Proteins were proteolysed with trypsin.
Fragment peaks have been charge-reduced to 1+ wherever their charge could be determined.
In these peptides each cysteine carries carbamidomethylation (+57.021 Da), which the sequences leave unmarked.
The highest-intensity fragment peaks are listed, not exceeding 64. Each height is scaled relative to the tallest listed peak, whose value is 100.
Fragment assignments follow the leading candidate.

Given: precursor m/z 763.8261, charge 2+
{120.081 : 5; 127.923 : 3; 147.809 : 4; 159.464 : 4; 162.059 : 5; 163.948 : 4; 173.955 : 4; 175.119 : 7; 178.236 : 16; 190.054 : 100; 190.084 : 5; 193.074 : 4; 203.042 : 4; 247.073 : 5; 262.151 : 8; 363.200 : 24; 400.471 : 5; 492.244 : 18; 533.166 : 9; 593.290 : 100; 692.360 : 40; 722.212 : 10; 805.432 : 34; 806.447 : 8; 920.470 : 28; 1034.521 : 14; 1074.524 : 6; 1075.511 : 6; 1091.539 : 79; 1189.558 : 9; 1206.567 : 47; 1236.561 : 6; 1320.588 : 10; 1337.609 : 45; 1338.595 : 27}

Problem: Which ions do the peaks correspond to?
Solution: y1 +R at 175.119; y2 +S at 262.151; y3 +T at 363.200; y4 +E at 492.244; y5 +T at 593.290; y6 +V at 692.360; y8 +DL at 920.470; y9 +N at 1034.521; y10 +G at 1091.539; y11 +D at 1206.567; y12 +M at 1337.609; b1 +[Acetyl]-M[Oxidation] at 190.054; b6 at 722.212; y12-NH3 at 1320.588; a1 at 162.059; internal MD at 247.073

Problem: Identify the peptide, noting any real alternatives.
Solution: [Acetyl]-M[Oxidation]MDGNDLVTETSR, 98%